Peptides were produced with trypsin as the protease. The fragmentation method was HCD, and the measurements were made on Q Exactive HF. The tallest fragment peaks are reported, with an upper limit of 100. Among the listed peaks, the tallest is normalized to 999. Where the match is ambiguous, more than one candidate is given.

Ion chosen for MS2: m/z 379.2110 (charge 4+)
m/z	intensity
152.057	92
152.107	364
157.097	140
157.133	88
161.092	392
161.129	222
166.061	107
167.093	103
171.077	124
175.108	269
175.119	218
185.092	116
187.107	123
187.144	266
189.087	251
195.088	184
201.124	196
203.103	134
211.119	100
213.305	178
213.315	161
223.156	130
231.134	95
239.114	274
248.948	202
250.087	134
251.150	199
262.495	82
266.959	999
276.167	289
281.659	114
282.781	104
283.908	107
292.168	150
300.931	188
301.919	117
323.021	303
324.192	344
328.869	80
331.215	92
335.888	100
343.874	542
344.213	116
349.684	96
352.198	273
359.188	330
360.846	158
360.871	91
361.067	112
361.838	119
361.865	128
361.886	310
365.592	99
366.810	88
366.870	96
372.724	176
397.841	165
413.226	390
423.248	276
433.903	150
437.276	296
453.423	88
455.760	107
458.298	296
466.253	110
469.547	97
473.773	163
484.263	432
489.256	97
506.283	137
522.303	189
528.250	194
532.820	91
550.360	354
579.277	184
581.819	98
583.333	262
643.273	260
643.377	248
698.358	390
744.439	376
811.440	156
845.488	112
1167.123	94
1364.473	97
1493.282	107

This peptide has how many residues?
Residue count: 13.

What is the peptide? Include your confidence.
LTHLTHLDVAHTR, 0.99

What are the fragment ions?
ion	m/z
y1	175.119
a2	187.144
y2	276.167
y5^2+	292.168
y6^2+	349.684
b3	352.198
y3	413.226
y11^3+	433.903
b8^2+	466.253
y4	484.263
y10^2+	581.819
y5	583.333
y6	698.358
y7	811.440

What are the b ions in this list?
b3 and b8.

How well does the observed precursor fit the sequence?
The computed m/z is 379.2113; the error is therefore -0.8 ppm.

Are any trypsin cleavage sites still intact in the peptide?
None present.

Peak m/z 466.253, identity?
The peak at m/z 466.253 is b8^2+: the first 8 residues (LTHLTHLD), charge 2+.